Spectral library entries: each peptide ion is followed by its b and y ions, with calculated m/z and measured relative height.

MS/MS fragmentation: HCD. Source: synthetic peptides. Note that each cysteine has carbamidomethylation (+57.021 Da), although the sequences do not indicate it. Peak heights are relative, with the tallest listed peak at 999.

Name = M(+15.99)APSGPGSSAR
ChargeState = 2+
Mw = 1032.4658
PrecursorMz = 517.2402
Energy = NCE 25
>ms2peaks
408.204 Th, 999 <y9++>
815.401 Th, 869 <y9+>
219.080 Th, 470 <b2+>
574.294 Th, 93 <y6+>
631.316 Th, 88 <y7+>
718.348 Th, 71 <y8+>
403.165 Th, 34 <b4+>
460.186 Th, 28 <b5+>
316.133 Th, 22 <b3+>
420.220 Th, 17 <y4+>

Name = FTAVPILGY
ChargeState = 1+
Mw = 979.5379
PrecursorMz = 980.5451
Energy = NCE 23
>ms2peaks
562.324 Th, 999 <y5+>
742.450 Th, 228 <b7+>
629.366 Th, 110 <b6+>
419.229 Th, 95 <b4+>
799.471 Th, 83 <b8+>
661.392 Th, 41 <y6+>
352.187 Th, 32 <y3+>
320.160 Th, 27 <b3+>
516.282 Th, 20 <b5+>
732.429 Th, 17 <y7+>
249.123 Th, 3 <b2+>
182.081 Th, 2 <y1+>
465.271 Th, 2 <y4+>
833.477 Th, 1 <y8+>
239.103 Th, 1 <y2+>

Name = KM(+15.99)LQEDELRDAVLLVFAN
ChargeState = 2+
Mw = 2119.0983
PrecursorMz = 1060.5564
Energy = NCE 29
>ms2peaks
885.477 Th, 999 <b15++>
835.943 Th, 952 <b14++>
779.401 Th, 528 <b13++>
959.011 Th, 398 <b16++>
994.530 Th, 345 <b17++>
722.859 Th, 163 <b12++>
351.166 Th, 105 <y3+>
204.098 Th, 80 <y2+>
450.235 Th, 55 <y4+>
133.061 Th, 54 <y1+>
673.324 Th, 42 <b11++>
563.319 Th, 41 <y5+>
276.138 Th, 35 <b2+>
676.403 Th, 31 <y6+>
761.350 Th, 29 <b6+>
1444.710 Th, 28 <b12+>
1359.763 Th, 22 <y12+>
1159.578 Th, 17 <b9+>
389.222 Th, 14 <b3+>
646.323 Th, 13 <b5+>